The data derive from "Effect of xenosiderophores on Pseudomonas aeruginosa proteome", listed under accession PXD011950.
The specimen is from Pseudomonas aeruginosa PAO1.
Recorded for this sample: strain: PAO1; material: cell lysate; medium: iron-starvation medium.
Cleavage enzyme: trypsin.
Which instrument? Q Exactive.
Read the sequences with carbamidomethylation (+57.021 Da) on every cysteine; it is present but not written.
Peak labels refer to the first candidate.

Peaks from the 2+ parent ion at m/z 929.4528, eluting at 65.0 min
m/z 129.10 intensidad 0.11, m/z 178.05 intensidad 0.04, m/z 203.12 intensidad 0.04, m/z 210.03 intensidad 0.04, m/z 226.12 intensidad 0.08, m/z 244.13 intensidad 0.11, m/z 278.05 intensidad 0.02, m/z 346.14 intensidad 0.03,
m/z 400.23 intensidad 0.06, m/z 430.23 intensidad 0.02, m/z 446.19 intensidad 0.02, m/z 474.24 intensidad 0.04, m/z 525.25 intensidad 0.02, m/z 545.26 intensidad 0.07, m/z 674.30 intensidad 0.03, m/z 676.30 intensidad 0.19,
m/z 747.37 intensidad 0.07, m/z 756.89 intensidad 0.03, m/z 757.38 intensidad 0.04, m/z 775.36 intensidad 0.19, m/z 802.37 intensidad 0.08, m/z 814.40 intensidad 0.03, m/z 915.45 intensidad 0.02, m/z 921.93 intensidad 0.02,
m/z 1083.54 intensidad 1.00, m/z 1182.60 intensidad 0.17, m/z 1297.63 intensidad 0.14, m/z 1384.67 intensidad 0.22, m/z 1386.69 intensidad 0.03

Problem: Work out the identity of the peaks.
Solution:
mz,ion
400.23,y3+
674.30,y5+
802.37,y6+
915.45,y7+
1083.54,y9+
1182.60,y10+
1297.63,y11+
1384.67,y12+
756.89,y13++
814.40,y14++
346.14,b3+
474.24,b4+
676.30,b6+
775.36,b7+
203.12,a2+
226.12,int. PQ
244.13,int. DK
430.23,int. VDKS
446.19,int. DKSD

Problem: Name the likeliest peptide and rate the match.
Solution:
* MVDKSDVPALQNCPQR [almost certain, 99%]

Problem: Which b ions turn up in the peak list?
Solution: b3, b4, b6 and b7.

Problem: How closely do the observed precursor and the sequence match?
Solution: The m/z should be 929.4509 in theory, so the error is +2.0 ppm.